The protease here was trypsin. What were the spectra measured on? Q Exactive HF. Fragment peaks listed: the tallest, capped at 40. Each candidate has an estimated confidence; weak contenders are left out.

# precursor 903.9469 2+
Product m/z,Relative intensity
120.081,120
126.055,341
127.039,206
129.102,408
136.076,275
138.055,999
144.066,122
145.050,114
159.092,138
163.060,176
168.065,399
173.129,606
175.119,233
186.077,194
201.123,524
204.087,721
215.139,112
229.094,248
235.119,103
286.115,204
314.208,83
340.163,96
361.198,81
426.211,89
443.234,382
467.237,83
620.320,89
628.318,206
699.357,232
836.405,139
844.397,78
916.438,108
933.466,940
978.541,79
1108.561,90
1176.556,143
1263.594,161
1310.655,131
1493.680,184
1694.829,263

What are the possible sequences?
1) TVITESGWPHAGQPNGR | firm, 99%

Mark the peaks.
159.09 [imm W], 173.13 [a2], 175.12 [y1], 201.12 [b2], 215.14 [int(IT)], 235.12 [int(PH)], 314.21 [b3], 340.16 [int(QPN)], 426.21 [y4-NH3], 443.23 [y4], 467.24 [y9++], 628.32 [y6], 699.36 [y7], 836.41 [y8], 916.44 [y9-NH3], 933.47 [y9], 1108.56 [b10], 1176.56 [y11], 1263.59 [y12], 1493.68 [y14]

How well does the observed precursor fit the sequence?
The calculated m/z equals 903.9477; accordingly, the error equals -0.9 ppm.